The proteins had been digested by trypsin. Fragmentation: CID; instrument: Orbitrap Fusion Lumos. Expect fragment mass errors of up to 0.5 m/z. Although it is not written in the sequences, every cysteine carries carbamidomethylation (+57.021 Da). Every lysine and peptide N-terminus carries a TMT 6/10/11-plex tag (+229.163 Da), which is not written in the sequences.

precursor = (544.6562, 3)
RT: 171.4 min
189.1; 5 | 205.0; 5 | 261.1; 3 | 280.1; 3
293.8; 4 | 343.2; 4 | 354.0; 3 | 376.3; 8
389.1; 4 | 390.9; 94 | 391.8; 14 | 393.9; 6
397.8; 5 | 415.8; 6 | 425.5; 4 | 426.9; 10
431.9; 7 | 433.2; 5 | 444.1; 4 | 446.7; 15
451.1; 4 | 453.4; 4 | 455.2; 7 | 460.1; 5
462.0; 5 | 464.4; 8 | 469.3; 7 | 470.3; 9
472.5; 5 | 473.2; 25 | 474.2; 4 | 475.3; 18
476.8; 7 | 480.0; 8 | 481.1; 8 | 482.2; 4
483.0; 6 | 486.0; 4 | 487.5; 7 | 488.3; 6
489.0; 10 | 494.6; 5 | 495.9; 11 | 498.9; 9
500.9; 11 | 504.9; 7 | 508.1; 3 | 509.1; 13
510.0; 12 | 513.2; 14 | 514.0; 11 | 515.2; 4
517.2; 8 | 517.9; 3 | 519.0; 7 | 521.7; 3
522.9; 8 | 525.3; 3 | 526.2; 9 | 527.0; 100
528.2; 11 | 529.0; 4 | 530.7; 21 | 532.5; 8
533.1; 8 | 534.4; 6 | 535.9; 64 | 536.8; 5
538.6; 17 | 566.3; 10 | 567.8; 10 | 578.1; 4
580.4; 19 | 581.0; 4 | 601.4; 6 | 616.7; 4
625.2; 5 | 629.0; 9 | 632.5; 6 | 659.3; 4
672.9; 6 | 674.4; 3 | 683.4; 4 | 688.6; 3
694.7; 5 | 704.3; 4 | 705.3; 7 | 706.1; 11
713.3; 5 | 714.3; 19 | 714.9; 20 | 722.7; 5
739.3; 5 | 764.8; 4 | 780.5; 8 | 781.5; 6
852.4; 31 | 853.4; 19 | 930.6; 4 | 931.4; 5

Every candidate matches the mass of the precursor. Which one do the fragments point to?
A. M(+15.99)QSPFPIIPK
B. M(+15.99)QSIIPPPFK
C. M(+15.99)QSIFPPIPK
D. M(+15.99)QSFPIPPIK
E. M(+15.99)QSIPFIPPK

C, M(+15.99)QSIFPPIPK.

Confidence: very high, 99%
Explained peaks: [(376.3, "y1"), (390.9, "y5++"), (426.9, "b5++"), (464.4, "y6++"), (473.2, "y2"), (474.2, "y2 13C"), (475.3, "b6++"), (580.4, "b8++"), (629.0, "b9++"), (683.4, "y4"), (780.5, "y5"), (852.4, "b5"), (853.4, "b5 13C")]